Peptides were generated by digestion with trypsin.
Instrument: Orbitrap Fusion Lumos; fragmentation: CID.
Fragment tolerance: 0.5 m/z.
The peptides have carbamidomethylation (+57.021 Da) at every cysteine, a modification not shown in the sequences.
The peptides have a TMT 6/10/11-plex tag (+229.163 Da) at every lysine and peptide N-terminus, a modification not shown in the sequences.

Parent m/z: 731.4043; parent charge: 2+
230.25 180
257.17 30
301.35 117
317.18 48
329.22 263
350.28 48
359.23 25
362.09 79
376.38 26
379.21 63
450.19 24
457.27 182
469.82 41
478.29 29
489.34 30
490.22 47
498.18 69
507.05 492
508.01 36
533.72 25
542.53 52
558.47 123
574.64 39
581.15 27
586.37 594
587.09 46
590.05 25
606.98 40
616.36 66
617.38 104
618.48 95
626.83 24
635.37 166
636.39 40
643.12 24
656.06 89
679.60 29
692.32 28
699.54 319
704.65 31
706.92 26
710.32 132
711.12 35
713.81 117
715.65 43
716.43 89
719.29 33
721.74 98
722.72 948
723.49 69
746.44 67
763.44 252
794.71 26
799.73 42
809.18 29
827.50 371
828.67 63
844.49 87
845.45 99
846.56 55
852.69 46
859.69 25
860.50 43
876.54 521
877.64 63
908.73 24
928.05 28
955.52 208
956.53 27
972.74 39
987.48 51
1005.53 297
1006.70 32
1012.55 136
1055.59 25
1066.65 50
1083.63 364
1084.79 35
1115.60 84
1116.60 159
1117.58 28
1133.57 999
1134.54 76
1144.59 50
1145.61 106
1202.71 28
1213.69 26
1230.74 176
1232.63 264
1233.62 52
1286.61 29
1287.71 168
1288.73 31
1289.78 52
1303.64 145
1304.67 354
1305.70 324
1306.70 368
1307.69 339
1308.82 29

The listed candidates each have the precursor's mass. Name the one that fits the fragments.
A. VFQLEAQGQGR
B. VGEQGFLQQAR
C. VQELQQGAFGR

Option: C; peptide: VQELQQGAFGR.

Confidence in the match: very strong, 99%
Matched peaks: a1 at 301.35, b1 at 329.22, y3 at 379.21, y4 at 450.19, b2 at 457.27, y5-NH3 at 490.22, a3 or y10-H2O^2+ at 558.47, b3 at 586.37, y6-H2O at 617.38, y6 at 635.37, y6 isotope at 636.39, b4 at 699.54, precursor-H2O^2+ at 722.72, y7-NH3 at 746.44, y7 at 763.44, b5 at 827.50, b5 isotope at 828.67, y8 at 876.54, y8 isotope at 877.64, b6 at 955.52, b6 isotope at 956.53, y9-H2O at 987.48, y9 at 1005.53, y9 isotope at 1006.70, b7 at 1012.55, a8 at 1055.59, b8-NH3 at 1066.65, b8 at 1083.63, b8 isotope at 1084.79, y10-H2O at 1115.60, y10-NH3 at 1116.60, y10-NH3 isotope at 1117.58, y10 at 1133.57, y10 isotope at 1134.54, a9 at 1202.71, b9-NH3 at 1213.69, b9 at 1230.74, b10 at 1287.71, b10 isotope at 1288.73